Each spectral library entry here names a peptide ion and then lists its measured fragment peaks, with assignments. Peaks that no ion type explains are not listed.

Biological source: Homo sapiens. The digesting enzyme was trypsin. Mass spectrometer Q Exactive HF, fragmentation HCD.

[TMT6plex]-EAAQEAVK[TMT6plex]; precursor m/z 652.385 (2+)
143.082|0.014 <internal AA>
183.076|0.016 <internal EA-H2O>
200.103|0.038 <internal AQ>
201.087|0.018 <internal EA>
230.170|1.000 <whole tag>
258.108|0.042 <internal QE>
271.139|0.030 <internal AAQ>
329.146|0.074 <internal AQE>
331.218|0.342 <a1>
359.213|0.636 <b1>
359.248|0.021 <y1-NH3>
376.276|0.657 <y1>
400.182|0.049 <internal AAQE>
402.255|0.157 <a2>
429.247|0.018 <y6-NH3++>
430.250|0.511 <b2>
473.292|0.100 <a3>
475.344|0.286 <y2>
501.287|0.405 <b3>
546.381|0.362 <y3>
601.351|0.107 <a4>
629.345|0.414 <b4>
643.378|0.037 <p-H2O++>
643.872|0.053 <p-NH3++>
657.413|0.050 <y4-H2O>
675.424|0.227 <y4>
730.393|0.151 <a5>
740.377|0.017 <b5-H2O>
758.388|0.631 <b5>
785.470|0.033 <y5-H2O>
786.455|0.092 <y5-NH3>
801.430|0.073 <a6>
803.482|0.125 <y5>
811.413|0.020 <b6-H2O>
812.399|0.022 <b6-NH3>
829.425|0.525 <b6>
874.520|0.150 <y6>
900.497|0.045 <a7>
911.465|0.013 <b7-NH3>
928.493|0.220 <b7>
945.556|0.212 <y7>
P(correct): 0.99

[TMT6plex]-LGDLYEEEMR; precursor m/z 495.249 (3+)
112.087|0.022 <R-NH3 immonium>
136.076|0.880 <Y immonium>
158.092|0.101 <y1-NH3>
175.119|0.182 <y1>
230.170|0.117 <whole tag>
231.097|0.034 <internal EE-CO>
241.082|0.068 <internal EE-H2O>
259.092|0.045 <internal EE>
265.118|0.036 <internal YE-CO>
289.133|0.072 <y2-NH3>
293.113|0.019 <internal YE>
306.159|0.219 <y2>
315.258|0.026 <a1>
343.253|0.044 <b1>
370.125|0.024 <internal EEE-H2O>
388.135|0.016 <internal EEE>
400.275|0.046 <b2>
417.191|0.028 <y3-H2O>
418.176|0.012 <y3-NH3>
435.202|0.079 <y3>
487.308|0.013 <a3>
515.303|1.000 <b3>
546.234|0.036 <y4-H2O>
564.244|0.129 <y4>
600.392|0.056 <a4>
628.387|0.191 <b4>
675.276|0.064 <y5-H2O>
693.286|0.161 <y5>
763.456|0.031 <a5>
791.450|0.025 <b5>
856.349|0.027 <y6>
P(correct): 0.99

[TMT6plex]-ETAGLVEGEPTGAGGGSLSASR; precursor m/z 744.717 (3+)
112.087|0.024 <R-NH3 immonium>
141.066|0.044 <internal TG-H2O>
158.092|0.049 <y1-NH3>
159.076|0.060 <internal TG>
169.061|0.096 <internal EG-H2O>
171.113|0.170 <internal GL>
175.119|0.143 <y1>
181.097|0.092 <internal PT-H2O>
187.071|0.094 <internal EG>
199.108|0.086 <internal PT>
201.123|0.038 <internal SL>
212.103|0.029 <internal TAG-H2O>
229.118|0.068 <internal VE>
230.113|0.017 <internal TAG>
230.170|0.230 <whole tag>
238.119|0.134 <internal PTG-H2O>
245.124|0.034 <y2-NH3>
256.129|0.090 <internal PTG>
259.104|0.017 <internal GGGS>
262.151|0.033 <y2>
286.140|0.034 <internal VEG>
298.103|0.045 <internal EGE-H2O>
316.114|0.017 <internal EGE>
316.161|0.019 <y3-NH3>
327.166|0.045 <internal PTGA>
331.218|0.054 <a1>
333.188|0.044 <y3>
359.212|0.137 <b1>
403.194|0.027 <y4-NH3>
420.220|0.090 <y4>
432.265|0.025 <a2>
460.260|0.129 <b2>
503.302|0.036 <a3>
513.287|0.018 <b3-H2O>
531.297|0.157 <b3>
533.304|0.058 <y5>
559.284|0.018 <y13++>
560.324|0.017 <a4>
588.319|0.734 <b4>
620.336|0.040 <y6>
673.408|0.296 <a5>
677.357|0.063 <y7>
683.392|0.017 <b5-H2O>
701.403|1.000 <b5>
734.379|0.127 <y8>
772.476|0.061 <a6>
773.389|0.030 <y9-H2O>
791.400|0.401 <y9>
800.471|0.347 <b6>
862.438|0.124 <y10>
901.448|0.030 <y11-H2O>
901.519|0.028 <a7>
902.432|0.015 <y11-NH3>
919.459|0.328 <y11>
929.514|0.171 <b7>
986.535|0.136 <b8>
1002.495|0.029 <y12-H2O>
1020.507|0.191 <y12>
1087.586|0.068 <a9>
1097.568|0.017 <b9-H2O>
1099.549|0.072 <y13-H2O>
1115.578|0.162 <b9>
1117.559|0.343 <y13>
1303.622|0.018 <y15>
P(correct): 0.99

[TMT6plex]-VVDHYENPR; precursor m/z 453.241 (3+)
110.072|1.000 <H immonium>
112.087|0.117 <R-NH3 immonium>
136.076|0.403 <Y immonium>
157.108|0.029 <y1-H2O>
158.092|0.186 <y1-NH3>
175.119|0.377 <y1>
225.098|0.027 <internal DH-CO>
230.170|0.460 <whole tag>
253.093|0.030 <internal DH>
255.145|0.273 <y2-NH3>
265.118|0.041 <internal YE-CO>
272.172|0.172 <y2>
293.113|0.040 <internal YE>
301.244|0.108 <a1>
329.238|0.229 <b1>
331.694|0.022 <b4-H2O++>
340.700|0.075 <b4++>
352.162|0.039 <internal VDH>
369.188|0.096 <y3-NH3>
386.215|0.124 <y3>
400.312|0.027 <a2>
428.307|0.132 <b2>
497.247|0.051 <y4-H2O>
515.257|0.210 <y4>
535.263|0.036 <b7-NH3++>
543.334|0.804 <b3>
652.398|0.043 <a4>
662.382|0.055 <b4-H2O>
678.320|0.264 <y5>
680.392|0.062 <b4>
815.380|0.036 <y6>
P(correct): 0.99

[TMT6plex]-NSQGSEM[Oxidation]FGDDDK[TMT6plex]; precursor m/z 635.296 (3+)
120.081|0.405 <F immonium>
230.170|1.000 <whole tag>
344.213|0.094 <b1>
376.276|0.384 <y1>
403.250|0.149 <a2>
413.234|0.045 <b2-H2O>
414.219|0.024 <b2-NH3>
431.245|0.364 <b2>
491.302|0.195 <y2>
531.308|0.051 <a3>
541.293|0.027 <b3-H2O>
559.303|0.152 <b3>
588.329|0.025 <a4>
599.298|0.031 <b4-NH3>
606.329|0.168 <y3>
616.325|0.218 <b4>
675.362|0.098 <a5>
685.346|0.120 <b5-H2O>
703.356|0.169 <b5>
721.356|0.129 <y4>
760.367|0.029 <y5-H2O>
778.378|0.252 <y5>
804.404|0.111 <a6>
814.389|0.046 <b6-H2O>
832.399|0.302 <b6>
915.436|0.045 <b7-CH4SO>
925.446|0.087 <y6>
979.435|0.030 <b7>
P(correct): 0.99